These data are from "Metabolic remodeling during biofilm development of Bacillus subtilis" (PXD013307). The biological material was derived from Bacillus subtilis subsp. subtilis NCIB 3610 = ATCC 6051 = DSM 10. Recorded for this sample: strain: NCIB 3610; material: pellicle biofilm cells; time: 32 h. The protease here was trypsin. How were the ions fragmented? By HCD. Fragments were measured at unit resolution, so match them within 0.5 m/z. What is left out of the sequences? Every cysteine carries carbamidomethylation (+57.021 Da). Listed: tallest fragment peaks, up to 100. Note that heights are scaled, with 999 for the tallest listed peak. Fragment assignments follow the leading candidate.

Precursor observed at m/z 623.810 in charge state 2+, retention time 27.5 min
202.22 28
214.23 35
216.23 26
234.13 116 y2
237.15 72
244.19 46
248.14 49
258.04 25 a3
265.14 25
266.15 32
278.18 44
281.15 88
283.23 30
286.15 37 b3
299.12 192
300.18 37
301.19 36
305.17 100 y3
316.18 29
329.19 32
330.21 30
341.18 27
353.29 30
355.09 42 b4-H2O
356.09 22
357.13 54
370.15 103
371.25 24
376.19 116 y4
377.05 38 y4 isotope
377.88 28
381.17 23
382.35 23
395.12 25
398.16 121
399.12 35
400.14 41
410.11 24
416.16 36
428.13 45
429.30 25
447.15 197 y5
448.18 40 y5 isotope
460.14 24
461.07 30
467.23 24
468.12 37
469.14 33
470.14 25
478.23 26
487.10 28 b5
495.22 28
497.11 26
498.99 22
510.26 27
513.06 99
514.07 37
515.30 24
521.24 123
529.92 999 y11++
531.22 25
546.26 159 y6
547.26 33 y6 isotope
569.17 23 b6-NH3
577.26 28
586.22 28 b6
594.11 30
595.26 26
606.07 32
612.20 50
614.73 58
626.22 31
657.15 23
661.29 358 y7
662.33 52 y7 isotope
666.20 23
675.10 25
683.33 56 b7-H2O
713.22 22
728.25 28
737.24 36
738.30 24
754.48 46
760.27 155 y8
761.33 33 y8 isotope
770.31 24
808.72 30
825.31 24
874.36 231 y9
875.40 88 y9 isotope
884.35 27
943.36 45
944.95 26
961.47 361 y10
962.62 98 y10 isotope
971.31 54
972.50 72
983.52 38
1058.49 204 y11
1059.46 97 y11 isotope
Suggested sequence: GMPSNVDVAAASK 99%
Modifications: none; Chemical formula: C51H87N15O19S; Calculated mass: 1245.6023 Da; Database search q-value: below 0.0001; Protein: Putative 2-hydroxyacid dehydrogenase YoaD (yoaD, O34815); Location: 90-102; Species: Bacillus subtilis; Precursor neutral mass: 1245.605 Da